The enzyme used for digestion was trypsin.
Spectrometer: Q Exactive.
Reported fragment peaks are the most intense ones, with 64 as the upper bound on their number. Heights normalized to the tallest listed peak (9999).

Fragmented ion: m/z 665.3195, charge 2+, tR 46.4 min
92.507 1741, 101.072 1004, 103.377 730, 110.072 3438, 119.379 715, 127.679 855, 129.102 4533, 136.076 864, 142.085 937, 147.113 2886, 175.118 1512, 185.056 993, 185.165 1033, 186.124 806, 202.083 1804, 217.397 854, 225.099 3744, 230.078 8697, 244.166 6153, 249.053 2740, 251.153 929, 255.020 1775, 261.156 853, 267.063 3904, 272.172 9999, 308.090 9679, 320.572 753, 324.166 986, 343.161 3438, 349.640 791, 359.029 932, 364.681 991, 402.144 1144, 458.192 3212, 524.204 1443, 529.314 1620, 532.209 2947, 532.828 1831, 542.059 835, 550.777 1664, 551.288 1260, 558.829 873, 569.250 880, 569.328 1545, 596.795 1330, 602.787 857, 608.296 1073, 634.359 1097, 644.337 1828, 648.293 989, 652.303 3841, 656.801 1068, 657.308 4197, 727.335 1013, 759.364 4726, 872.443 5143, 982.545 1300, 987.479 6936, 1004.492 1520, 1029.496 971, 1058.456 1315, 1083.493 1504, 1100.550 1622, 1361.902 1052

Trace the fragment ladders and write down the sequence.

In neutral form, the 2+ precursor at m/z 665.3195 has a mass of 1328.624 Da.

y series, C-terminal residue first, counted from water plus a proton (19.018):
y1 175.118: +156.100 = R
y2 272.172: +97.054 = P
y4 529.314: +257.142 = maybe E + K, or R + T; order not shown
y5 644.337: +115.023 = D
y6 759.364: +115.027 = D
y7 872.443: +113.079 = L/I
y8 987.479: +115.036 = D
y9 1100.550: +113.071 = L/I
What remains between the final y ion and the whole peptide (MH+)? 229.08 = maybe D + N; order not shown

The b series goes from the N-terminus, and its starting value is a proton (1.007):
b2 230.078: +229.071 = maybe D + N; order not shown
b3 343.161: +113.083 = L/I
b4 458.192: +115.031 = D
b 1058.456: +600.264 = a gap, left open
Delta (MH+ - H2O - last b): 253.17 = maybe P + R; order not shown

Reading, N- to C-terminus: [229.071 Da]LDLDD[257.142 Da]PR (unresolved stretches are given as masses). I and L are not distinguished.

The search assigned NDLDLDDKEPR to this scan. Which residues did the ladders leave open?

The gap of 229.071 is ND, calculated 229.070.
The gap of 257.142 is KE, calculated 257.138.
The peptide's calculated mass is 1328.621 Da.

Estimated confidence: 99%
Fragment ions: 175.118 (y1); 202.083 (a2); 230.078 (b2); 272.172 (y2); 343.161 (b3); 458.192 (b4); 529.314 (y4); 550.777 (y9(2+)); 569.250 (b10-H2O(2+)); 608.296 (y10(2+)); 644.337 (y5); 656.801 (parent-NH3(2+)); 759.364 (y6); 872.443 (y7); 987.479 (y8); 1058.456 (b9); 1100.550 (y9)